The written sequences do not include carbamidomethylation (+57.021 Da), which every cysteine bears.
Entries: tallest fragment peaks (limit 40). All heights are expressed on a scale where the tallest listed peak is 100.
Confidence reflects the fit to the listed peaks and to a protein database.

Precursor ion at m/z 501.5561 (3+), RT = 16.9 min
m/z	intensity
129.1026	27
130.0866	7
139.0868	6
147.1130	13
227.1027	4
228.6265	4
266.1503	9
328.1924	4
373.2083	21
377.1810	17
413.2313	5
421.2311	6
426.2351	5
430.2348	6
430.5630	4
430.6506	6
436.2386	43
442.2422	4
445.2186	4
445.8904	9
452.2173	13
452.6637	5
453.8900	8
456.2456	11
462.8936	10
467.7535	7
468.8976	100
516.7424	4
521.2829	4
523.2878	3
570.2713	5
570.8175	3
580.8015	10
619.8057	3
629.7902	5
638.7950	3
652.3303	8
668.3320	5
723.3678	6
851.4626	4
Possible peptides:
#1 S(+79.97)PVKEEAKT(+79.97)PEK | 0.99
Modified residues: phosphorylation on S1 and phosphorylation on T9
Monoisotopic mass: 1501.6467 Da
Bond coverage: 6 of 11
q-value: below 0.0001
Protein match: Neurofilament heavy polypeptide (NEFH, P12036)
Location: 724-735
Assignments: 147.1130 y1, 373.2083 y3, 377.1810 y6 2+, 570.2713 y9 2+, 619.8057 y10 2+, 668.3320 y11 2+, 445.8904 y11 3+, 129.1026 y1-H2O, 130.0866 y1-NH3, 456.2456 y4-H3PO4, 228.6265 y4-H3PO4 2+, 328.1924 y6-H3PO4 2+, 521.2829 y9-H3PO4 2+, 570.8175 y10-H3PO4 2+, 266.1503 b3-H3PO4, 523.2878 b5-H3PO4, 652.3303 b6-H3PO4, 723.3678 b7-H3PO4, 851.4626 b8-H3PO4, 426.2351 b8-H3PO4 2+, 516.7424 b9-H3PO4 2+, 629.7902 b11-H3PO4 2+, 468.8976 parent-H3PO4 3+, 227.1027 internal PE

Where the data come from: Sample from Homo sapiens. Conditions of this sample: material: brain tissue, entorhinal cortex; clinical group: Alzheimer's disease (Braak stage III-IV); extract: Fe(III)-IMAC phosphopeptide enrichment. The digestion used trypsin. Instrument: Q Exactive HF (fragmentation by HCD).